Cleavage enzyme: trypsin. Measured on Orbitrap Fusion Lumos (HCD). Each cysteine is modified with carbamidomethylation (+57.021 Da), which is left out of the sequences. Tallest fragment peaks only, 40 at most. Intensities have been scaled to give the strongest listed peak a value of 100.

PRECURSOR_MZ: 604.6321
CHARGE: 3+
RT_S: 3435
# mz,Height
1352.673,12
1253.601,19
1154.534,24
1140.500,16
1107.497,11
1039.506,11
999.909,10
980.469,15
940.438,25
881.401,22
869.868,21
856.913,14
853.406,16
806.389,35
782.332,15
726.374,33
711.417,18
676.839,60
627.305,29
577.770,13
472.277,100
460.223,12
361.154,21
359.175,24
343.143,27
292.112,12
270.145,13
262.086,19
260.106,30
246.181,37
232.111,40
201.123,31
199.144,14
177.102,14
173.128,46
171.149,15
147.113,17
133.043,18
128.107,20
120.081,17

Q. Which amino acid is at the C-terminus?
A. Lysine, written K.

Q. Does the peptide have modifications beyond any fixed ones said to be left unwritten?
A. No, nothing to report.

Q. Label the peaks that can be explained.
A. 133.04 = imm(C(cam)), 147.11 = y1, 171.15 = internal VV-CO, 173.13 = a2, 199.14 = internal VV, 201.12 = b2, 232.11 = internal CV-CO, 246.18 = y2, 260.11 = internal CV, 262.09 = internal TC, 343.14 = b3-H2O, 359.18 = internal CVV, 361.15 = b3, 460.22 = b4, 472.28 = y4, 577.77 = y10²⁺, 627.31 = y11²⁺, 676.84 = y12²⁺, 726.37 = y13²⁺, 806.39 = y14²⁺, 853.41 = y7, 856.91 = y15²⁺, 940.44 = y8, 1039.51 = y9, 1154.53 = y10, 1253.60 = y11, 1352.67 = y12

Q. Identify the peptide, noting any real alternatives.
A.
1. VTCVVVDVSHEDPEVK, very strong, 99%